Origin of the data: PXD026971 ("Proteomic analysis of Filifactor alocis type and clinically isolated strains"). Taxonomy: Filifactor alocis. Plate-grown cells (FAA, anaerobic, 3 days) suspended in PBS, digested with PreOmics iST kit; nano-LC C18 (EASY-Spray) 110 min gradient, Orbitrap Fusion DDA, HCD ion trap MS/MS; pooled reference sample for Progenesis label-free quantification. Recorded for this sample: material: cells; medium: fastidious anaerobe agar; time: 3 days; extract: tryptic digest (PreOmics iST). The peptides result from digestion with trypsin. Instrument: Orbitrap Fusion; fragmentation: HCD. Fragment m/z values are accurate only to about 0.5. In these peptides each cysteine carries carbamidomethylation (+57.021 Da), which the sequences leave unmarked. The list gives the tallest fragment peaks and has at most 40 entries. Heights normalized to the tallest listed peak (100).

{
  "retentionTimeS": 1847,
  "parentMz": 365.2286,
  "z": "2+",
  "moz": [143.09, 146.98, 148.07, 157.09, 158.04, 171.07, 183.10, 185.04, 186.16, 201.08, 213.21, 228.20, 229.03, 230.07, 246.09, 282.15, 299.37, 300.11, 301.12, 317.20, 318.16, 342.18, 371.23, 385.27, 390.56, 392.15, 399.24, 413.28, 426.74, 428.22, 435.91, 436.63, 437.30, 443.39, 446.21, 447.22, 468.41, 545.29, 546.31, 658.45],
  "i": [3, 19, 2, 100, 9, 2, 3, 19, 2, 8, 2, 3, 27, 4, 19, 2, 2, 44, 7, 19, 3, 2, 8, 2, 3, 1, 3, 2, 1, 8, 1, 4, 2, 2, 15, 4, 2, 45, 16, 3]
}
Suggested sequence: AIVEAVK [very strong, 99%]
Mods: none | Precursor mass error: -0.8 ppm | Intensity explained: 81% | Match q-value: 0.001 | From protein: Pyridoxal 5'-phosphate synthase subunit PdxS (pdxS, D6GQ83) | Species: Filifactor alocis | Observed mass: 728.443 Da | Order not fixed by the main ion series: none
Annotated peaks: y1 146.98, y2 246.09, y3 317.20, y4 446.21, y5 545.29, y6 658.45, b2 185.04, y2-18 228.20, y2-17 229.03, y3-17 300.11, y4-18 428.22, a2 157.09, y4 isotope 447.22, y5 isotope 546.31